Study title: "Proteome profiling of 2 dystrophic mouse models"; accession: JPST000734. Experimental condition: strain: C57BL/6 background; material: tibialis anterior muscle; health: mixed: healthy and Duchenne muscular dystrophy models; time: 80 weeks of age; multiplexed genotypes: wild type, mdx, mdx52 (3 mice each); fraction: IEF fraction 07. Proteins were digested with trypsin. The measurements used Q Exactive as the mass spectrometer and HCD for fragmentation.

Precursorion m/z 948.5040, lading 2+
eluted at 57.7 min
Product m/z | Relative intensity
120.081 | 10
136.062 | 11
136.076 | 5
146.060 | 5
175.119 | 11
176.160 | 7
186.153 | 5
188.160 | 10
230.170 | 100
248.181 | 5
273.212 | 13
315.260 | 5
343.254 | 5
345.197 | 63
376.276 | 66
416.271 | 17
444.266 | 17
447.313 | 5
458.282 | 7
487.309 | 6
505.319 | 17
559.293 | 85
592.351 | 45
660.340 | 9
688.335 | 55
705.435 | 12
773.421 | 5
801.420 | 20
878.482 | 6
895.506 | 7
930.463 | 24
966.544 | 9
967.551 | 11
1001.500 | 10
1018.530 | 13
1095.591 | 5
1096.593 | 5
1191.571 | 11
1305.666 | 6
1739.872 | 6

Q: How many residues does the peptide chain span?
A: 12 residues long.

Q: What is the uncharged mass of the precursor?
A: 1894.993 Da, obtained as 2 × (m/z − 1.00728).

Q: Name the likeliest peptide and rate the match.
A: [TMT6plex]-DVDEIEAW[Trp->Kynurenin]ISEK[TMT6plex] - very likely

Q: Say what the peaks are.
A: 376.276 y1 | 505.319 y2 | 592.351 y3 | 705.435 y4 | 895.506 y5 | 966.544 y6 | 1095.591 y7 | 345.197 b1 | 444.266 b2 | 559.293 b3 | 688.335 b4 | 801.420 b5 | 930.463 b6 | 1001.500 b7 | 1191.571 b8 | 487.309 y2-18 | 878.482 y5-17 | 416.271 a2 | 660.340 a4 | 773.421 a5 | 230.170 cleaved tag | 967.551 y6+i | 1096.593 y7+i

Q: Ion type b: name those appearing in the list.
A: b1, b2, b3, b4, b5, b6, b7 and b8.